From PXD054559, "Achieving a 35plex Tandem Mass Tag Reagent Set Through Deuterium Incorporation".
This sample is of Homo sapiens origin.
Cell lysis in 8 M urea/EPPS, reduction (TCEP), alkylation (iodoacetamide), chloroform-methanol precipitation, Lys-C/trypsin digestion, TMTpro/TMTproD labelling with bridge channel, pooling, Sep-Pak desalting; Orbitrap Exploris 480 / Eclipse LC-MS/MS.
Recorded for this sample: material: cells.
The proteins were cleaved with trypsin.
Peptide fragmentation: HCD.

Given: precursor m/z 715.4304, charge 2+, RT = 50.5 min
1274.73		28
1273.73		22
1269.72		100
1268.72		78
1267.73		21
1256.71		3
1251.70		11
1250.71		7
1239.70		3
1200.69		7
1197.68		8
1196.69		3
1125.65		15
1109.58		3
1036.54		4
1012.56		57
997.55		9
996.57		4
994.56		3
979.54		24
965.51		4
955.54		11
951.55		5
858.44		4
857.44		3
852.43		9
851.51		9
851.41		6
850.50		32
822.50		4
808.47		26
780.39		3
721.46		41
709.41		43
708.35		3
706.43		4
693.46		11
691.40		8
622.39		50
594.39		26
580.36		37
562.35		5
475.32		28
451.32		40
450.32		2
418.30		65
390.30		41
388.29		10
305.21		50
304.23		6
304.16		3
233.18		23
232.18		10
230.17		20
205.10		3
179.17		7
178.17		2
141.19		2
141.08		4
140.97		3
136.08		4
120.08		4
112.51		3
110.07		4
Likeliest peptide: [TMTpro]-IGFVEEK[TMTpro] - near certain, 99%
Modifications: a TMTpro tag on the N-terminus and a TMTpro tag on K7 | Elemental formula: C54[13C]14H110N10[15N]4O18 | Precursor mass error: -0.8 ppm | Intensity explained: 57% | Cleavages seen: 6 of 6 | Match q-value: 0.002 | From protein: PDZ and LIM domain protein 5 (PDLIM5, Q96HC4) | Taxon: Homo sapiens | Measured neutral mass: 1428.846 Da | Order not fixed by the main ion series: none
Ions assigned: y1 (451.32), y2 (580.36), y3 (709.41), y4 (808.47), y5 (955.54), y6 (1012.56), b1 (418.30), b2 (475.32), b3 (622.39), b4 (721.46), b5 (850.50), b6 (979.54), y2-H2O (562.35), y3-H2O (691.40), y6-H2O (994.56), a1 (390.30), a3 (594.39), a4 (693.46), a5 (822.50), a6 (951.55), precursor-H2O++ (706.43), internal-GF (205.10), internal-GFV (304.16), F immonium (120.08), intact tag (305.21)